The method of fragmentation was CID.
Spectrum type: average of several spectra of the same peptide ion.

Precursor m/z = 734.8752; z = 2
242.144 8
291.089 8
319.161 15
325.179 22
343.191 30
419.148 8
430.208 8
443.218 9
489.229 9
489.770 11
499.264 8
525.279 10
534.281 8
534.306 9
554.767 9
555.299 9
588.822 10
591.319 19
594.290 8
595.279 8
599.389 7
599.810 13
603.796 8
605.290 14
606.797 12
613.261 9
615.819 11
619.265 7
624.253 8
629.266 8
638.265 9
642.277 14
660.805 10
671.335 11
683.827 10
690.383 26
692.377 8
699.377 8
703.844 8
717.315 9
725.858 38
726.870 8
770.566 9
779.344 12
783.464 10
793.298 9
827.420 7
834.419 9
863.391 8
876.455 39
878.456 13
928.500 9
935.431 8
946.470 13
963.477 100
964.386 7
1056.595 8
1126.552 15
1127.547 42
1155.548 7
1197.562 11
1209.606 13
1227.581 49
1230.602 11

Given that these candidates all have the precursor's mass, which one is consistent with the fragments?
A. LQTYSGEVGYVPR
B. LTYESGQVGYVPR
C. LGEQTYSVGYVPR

Answer: A (LQTYSGEVGYVPR). b and y ions with a match: 12 for A, 8 for B and 7 for C.

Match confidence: 99%
Explained peaks: 242.144 = b2, 325.179 = b3-H2O, 343.191 = b3, 430.208 = y8-NH3^2+, 489.229 = b4-NH3, 534.306 = y4, 554.767 = y10-H2O^2+, 591.319 = y5, 605.290 = y11-H2O^2+, 690.383 = y6, 725.858 = p-H2O^2+, 779.344 = b7, 876.455 = y8, 935.431 = b9, 946.470 = y9-NH3, 963.477 = y9, 1126.552 = y10, 1197.562 = b11, 1227.581 = y11